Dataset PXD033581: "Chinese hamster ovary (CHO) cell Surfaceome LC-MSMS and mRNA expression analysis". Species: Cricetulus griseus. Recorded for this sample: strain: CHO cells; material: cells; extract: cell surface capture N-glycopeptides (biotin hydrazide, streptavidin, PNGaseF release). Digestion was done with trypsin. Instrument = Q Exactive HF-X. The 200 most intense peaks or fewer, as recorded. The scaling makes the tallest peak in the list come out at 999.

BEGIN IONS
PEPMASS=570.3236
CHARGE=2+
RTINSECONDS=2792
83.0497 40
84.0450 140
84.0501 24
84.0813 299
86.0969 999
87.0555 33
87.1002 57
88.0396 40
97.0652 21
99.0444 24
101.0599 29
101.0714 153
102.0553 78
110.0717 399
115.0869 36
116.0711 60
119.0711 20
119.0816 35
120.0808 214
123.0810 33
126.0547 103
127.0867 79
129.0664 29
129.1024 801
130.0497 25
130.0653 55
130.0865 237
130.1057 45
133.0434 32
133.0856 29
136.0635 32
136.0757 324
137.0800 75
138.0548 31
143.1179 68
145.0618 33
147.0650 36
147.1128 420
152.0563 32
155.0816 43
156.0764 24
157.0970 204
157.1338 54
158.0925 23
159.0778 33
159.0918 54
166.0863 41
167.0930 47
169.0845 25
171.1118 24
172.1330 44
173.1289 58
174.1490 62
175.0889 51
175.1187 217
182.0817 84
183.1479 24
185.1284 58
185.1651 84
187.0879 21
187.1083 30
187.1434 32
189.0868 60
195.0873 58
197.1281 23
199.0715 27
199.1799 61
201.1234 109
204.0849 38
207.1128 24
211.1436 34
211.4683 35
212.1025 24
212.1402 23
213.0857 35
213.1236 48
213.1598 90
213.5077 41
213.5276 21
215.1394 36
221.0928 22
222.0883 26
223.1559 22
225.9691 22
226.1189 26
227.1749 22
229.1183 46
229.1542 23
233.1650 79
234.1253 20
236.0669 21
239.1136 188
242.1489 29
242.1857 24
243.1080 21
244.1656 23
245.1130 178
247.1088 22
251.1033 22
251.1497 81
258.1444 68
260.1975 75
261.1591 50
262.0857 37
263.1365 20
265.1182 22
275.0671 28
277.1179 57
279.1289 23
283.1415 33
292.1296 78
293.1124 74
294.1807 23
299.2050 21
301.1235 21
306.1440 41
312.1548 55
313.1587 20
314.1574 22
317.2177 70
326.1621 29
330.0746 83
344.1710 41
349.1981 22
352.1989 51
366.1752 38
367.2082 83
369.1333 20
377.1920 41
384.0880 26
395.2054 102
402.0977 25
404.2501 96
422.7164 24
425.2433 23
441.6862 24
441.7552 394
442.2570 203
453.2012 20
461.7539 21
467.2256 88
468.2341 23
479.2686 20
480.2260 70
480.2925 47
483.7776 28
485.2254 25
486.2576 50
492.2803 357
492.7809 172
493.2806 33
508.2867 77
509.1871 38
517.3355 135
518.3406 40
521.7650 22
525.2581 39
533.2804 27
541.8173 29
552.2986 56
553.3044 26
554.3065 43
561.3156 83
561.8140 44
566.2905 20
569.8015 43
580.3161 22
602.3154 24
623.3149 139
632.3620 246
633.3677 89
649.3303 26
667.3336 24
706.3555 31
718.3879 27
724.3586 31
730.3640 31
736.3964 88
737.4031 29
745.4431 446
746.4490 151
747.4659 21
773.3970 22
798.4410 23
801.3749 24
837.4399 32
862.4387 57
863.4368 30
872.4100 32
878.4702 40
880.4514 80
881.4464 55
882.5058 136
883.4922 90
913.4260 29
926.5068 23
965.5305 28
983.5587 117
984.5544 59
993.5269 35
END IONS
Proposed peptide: GVTHLN[+0.9840]ISGLK
Assignment confidence: 0.99
Molecular formula: C50H86N14O16 | Calculated mass: 1138.6346 Da | Error: -1.7 ppm | Share of listed intensity explained: 57% | Bond coverage: 10 of 10 | Precursor neutral mass: 1138.633 Da
Matched peaks: 86.0969 (L/I immonium); 129.1024 (a2); 745.4431 (y7); 147.1128 (y1); 110.0717 (H immonium); 441.7552 (y8 2+); 492.2803 (y9 2+); 84.0813 (K-NH3 immonium); 632.3620 (y6); 130.0865 (y1-NH3); 157.0970 (b2); 442.2570 (y8 2+ isotope); 239.1136 (TH internal); 492.7809 (y9 2+ isotope); 746.4490 (y7 isotope); 623.3149 (b6); 882.5058 (y8); 517.3355 (y5); 983.5587 (y9); 201.1234 (VT internal); 395.2054 (b4); 404.2501 (y4); 633.3677 (y6 isotope); 467.2256 (THLN[+0.9840] internal); 736.3964 (b7); 561.3156 (precursor-H2O 2+); 367.2082 (a4); 251.1497 (HL internal); 880.4514 (b9); 508.2867 (b5); 260.1975 (y2); 317.2177 (y3); 143.1179 (GL-CO internal); 258.1444 (b3); 984.5544 (y9 isotope); 173.1289 (VT-CO internal); 87.1002 (L/I immonium isotope); 862.4387 (b9-H2O); 352.1989 (THL internal); 480.2925 (a5); 229.1183 (LN[+0.9840] internal); 561.8140 (precursor-H2O 2+ isotope); 377.1920 (b4-H2O); 518.3406 (y5 isotope); 366.1752 (HLN[+0.9840] internal); 993.5269 (b10); 493.2806 (y9 2+ 2nd isotope); 145.0618 (SG internal); 863.4368 (b9-H2O isotope); 737.4031 (b7 isotope); 541.8173 (y10 2+); 965.5305 (y9-H2O); 718.3879 (b7-H2O); 171.1118 (GL internal); 242.1857 (y2-H2O); 223.1559 (HL-CO internal); 299.2050 (y3-H2O)